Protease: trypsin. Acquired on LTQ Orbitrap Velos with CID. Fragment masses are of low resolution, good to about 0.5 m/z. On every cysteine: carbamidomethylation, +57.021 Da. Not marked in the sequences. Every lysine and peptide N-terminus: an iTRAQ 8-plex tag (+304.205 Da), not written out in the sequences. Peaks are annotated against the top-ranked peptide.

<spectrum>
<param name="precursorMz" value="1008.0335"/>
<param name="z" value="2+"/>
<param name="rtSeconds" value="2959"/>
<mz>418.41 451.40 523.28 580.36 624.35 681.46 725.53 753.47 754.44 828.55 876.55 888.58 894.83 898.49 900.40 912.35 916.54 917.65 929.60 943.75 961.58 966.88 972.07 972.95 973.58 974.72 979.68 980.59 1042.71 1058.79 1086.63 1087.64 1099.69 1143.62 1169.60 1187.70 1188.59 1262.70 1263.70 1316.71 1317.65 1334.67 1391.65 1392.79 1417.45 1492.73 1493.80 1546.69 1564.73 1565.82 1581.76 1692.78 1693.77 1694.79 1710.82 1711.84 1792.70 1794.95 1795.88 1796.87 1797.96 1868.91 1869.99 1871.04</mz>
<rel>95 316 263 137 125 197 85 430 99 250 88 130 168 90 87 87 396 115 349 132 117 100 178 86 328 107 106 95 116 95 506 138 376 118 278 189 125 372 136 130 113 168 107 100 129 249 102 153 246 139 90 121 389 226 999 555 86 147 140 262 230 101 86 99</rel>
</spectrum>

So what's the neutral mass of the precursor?
Computed: 2014.052 Da. Method: (m/z − 1.00728) × 2.

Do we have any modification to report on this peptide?
Yes, the peptide has dioxidation on W1.

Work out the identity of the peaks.
* 451.40 = y1 +K
* 580.36 = y2 +E
* 681.46 = y3 +T
* 828.55 = y4 +F
* 929.60 = y5 +T
* 1042.71 = y6 +L
* 1099.69 = y7 +G
* 1262.70 = y8 +Y
* 1492.73 = y10 +TE
* 523.28 = b1 +W[Dioxidation]
* 624.35 = b2 +T
* 753.47 = b3 +E
* 916.54 = b4 +Y
* 973.58 = b5 +G
* 1086.63 = b6 +L
* 1187.70 = b7 +T
* 1334.67 = b8 +F
* 1564.73 = b10 +TE
* 898.49 = b4-H2O
* 1169.60 = b7-H2O
* 1316.71 = b8-H2O
* 725.53 = a3
* 888.58 = a4
* 754.44 = b3 isotope
* 917.65 = b4 isotope
* 974.72 = b5 isotope
* 1087.64 = b6 isotope
* 1188.59 = b7 isotope
* 1263.70 = y8 isotope
* 1317.65 = b8-H2O isotope
* 1493.80 = y10 isotope
* 1565.82 = b10 isotope

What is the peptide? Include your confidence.
W[Dioxidation]TEYGLTFTEK - 0.90

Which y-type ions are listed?
y1, y2, y3, y4, y5, y6, y7, y8 and y10.

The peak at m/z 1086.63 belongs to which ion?
m/z: 1086.63 | Ion: b6 | Description: the first 6 residues (WTEYGL), charge 1+

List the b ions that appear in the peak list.
b1, b2, b3, b4, b5, b6, b7, b8 and b10.